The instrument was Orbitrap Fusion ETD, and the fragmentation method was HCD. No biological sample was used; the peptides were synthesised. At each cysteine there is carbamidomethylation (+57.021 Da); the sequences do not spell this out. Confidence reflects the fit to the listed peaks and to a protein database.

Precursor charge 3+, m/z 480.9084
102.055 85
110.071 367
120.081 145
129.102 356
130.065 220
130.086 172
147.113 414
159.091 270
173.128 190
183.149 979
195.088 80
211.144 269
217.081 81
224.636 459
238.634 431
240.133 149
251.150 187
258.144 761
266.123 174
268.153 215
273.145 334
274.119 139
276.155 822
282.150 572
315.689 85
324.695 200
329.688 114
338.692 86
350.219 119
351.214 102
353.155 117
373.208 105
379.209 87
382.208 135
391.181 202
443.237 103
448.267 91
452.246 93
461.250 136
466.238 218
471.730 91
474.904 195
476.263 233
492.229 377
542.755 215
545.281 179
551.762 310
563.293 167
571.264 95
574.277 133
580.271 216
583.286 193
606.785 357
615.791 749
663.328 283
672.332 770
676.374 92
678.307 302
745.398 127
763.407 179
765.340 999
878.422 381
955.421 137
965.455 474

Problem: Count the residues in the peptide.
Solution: A total of 13 residues.

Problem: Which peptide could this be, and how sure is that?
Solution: PLAGHSLSWTDEK
Confidence in the match: 0.99
Alternative assignments: none close

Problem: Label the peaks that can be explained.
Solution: 765.340 y6, 183.149 a2, 276.155 y2, 672.332 y12²⁺, 258.144 y2-H2O, 615.791 y11²⁺, 282.150 b6²⁺, 965.455 y8, 238.634 b5²⁺, 147.113 y1, 878.422 y7, 492.229 y4, 110.071 imm H, 606.785 y11-H2O²⁺, 129.102 y1-H2O, 273.145 b6-H2O²⁺, 551.762 y9²⁺, 678.307 y5, 663.328 y12-H2O²⁺, 159.091 imm W, 211.144 b2, 476.263 b5, 466.238 b9-H2O²⁺, 580.271 y10²⁺, 542.755 y9-H2O²⁺, 391.181 y3, 474.904 precursor-H2O³⁺, 583.286 b11²⁺, 763.407 b8, 545.281 b6-H2O, 266.123 internal-AGH, 130.086 y1-NH3, 563.293 b6, 274.119 internal-SW, 382.208 b8²⁺, 574.277 b11-H2O²⁺, 745.398 b8-H2O, 353.155 internal-AGHS, 329.688 b7-H2O²⁺, 571.264 y10-H2O²⁺, 676.374 b7, 448.267 a5, 379.209 internal-LAGH, 338.692 b7²⁺, 102.055 imm E, 217.081 internal-TD, 195.088 internal-GH

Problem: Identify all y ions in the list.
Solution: y1, y2, y3, y4, y5, y6, y7, y8, y9, y10, y11 and y12.

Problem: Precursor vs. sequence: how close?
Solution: Taking 480.9088 as the calculated m/z, the error equals -0.8 ppm.

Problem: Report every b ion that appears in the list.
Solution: b2, b5, b6, b7, b8 and b11.

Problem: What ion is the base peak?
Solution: m/z 765.340 is due to y6, that is, the last 6 residues (SWTDEK), charge 1+.